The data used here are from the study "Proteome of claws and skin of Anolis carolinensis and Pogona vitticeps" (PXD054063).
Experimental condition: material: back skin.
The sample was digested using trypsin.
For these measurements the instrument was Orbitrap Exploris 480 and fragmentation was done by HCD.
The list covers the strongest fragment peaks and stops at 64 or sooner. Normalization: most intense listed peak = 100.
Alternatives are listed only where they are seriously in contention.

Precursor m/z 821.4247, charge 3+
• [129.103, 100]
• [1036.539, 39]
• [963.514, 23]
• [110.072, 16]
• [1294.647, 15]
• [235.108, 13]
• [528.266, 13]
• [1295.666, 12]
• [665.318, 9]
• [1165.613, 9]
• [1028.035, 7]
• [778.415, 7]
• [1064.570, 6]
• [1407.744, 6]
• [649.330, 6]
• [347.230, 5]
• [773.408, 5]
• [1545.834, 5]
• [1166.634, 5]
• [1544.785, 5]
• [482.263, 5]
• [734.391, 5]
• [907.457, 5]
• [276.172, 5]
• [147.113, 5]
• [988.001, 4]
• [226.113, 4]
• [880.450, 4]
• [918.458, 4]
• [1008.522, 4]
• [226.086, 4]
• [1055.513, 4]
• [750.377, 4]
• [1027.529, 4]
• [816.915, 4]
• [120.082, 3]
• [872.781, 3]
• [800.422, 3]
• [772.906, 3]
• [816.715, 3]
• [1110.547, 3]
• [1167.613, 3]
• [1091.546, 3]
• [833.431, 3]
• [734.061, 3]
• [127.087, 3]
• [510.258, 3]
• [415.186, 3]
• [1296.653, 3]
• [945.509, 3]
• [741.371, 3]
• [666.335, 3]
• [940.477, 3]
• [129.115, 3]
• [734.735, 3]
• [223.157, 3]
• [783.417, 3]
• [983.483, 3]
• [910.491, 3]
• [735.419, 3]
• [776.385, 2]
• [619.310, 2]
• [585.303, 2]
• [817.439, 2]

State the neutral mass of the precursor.
A neutral mass of 2461.252 Da follows from (m/z − 1.00728) × 3.

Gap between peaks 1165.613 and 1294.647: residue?
Here the gap is 129.034, a match for glutamate (E) with its residue mass of 129.043.

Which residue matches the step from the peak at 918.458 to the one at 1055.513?
Gap 137.055: histidine (H), residue mass 137.059.

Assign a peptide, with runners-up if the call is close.
DFKPSETIHIETTPMSSTLSIK
How sure: confident, 99%

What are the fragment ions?
110.072	imm H
120.082	imm F
129.103	y1-H2O
147.113	y1
235.108	a2
276.172	int. FK
347.230	y3
415.186	int. PSET
482.263	y9++
528.266	b9++
649.330	b11++
734.061	y20+++
734.391	y20+++ isotope
735.419	y7
741.371	b13-H2O++
750.377	b13++
772.906	y14++
773.408	y14++ isotope
918.458	b8
945.509	y9-H2O
963.514	y9
988.001	y18++
1027.529	y19-H2O++
1028.035	y19-NH3++
1036.539	y19++
1055.513	b9
1064.570	y10
1165.613	y11
1294.647	y12
1407.744	y13
1544.785	y14